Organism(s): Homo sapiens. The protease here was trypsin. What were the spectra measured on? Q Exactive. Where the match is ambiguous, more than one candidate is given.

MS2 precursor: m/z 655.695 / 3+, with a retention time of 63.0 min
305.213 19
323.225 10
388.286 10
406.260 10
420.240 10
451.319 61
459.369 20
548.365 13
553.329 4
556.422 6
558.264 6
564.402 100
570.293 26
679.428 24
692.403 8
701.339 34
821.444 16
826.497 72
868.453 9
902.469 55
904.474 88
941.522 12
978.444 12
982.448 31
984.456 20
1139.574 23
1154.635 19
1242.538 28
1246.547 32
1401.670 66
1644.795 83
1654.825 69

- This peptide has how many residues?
  10 amino acid residues.

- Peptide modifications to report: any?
  Yes (a TMTpro tag on the N-terminus and a TMTpro tag on K10).

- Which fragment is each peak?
  cleaved tag 305.21
b1 406.26
y1 451.32
b2 553.33
y2 564.40
b6++ 570.29
y3 679.43
b3-NH3 692.40
b8++ 701.34
b4-NH3 821.44
y4 826.50
y5 941.52
b6 1139.57
b8 1401.67

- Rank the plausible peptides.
  - [+304.2071]-TFREWDFDLK[+304.2071] | 0.99